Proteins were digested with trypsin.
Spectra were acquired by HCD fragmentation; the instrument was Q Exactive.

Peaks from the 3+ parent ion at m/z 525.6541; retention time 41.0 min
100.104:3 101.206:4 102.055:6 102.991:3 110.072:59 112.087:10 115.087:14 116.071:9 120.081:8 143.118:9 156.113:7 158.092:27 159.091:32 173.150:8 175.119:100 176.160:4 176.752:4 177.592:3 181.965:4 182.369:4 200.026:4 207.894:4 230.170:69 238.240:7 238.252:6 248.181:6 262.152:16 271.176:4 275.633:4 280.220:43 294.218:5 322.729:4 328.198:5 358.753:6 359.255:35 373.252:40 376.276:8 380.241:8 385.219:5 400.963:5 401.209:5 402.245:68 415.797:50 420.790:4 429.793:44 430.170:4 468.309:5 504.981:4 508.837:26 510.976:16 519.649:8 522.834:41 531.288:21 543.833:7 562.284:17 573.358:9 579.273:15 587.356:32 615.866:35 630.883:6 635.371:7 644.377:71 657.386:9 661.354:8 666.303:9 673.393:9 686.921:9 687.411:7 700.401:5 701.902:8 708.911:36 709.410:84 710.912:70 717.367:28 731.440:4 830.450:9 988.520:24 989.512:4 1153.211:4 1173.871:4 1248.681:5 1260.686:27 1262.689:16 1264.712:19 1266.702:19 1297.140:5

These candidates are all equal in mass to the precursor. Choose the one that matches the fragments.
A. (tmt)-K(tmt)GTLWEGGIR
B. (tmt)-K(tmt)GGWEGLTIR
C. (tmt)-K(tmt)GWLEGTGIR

Pick A, (tmt)-K(tmt)GTLWEGGIR. How many b and y ions match? 14 for A, 5 for B and 6 for C.

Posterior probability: 99%
Ion assignments: E immonium at 102.055, R-NH3 immonium at 112.087, y1-NH3 at 158.092, W immonium at 159.091, y1 at 175.119, tag ion at 230.170, y2-NH3 at 271.176, b1++ at 294.218, b2++ at 322.729, y3-NH3 at 328.198, b3++ at 373.252, y4-NH3 at 385.219, y4 at 402.245, b4-H2O++ at 420.790, b4++ at 429.793, int WEGG at 430.170, precursor-H2O+++ at 519.649, b5++ at 522.834, y5 at 531.288, b6++ at 587.356, b7++ at 615.866, b8-H2O++ at 635.371, b8++ at 644.377, y6 at 717.367, y7 at 830.450, y9 at 988.520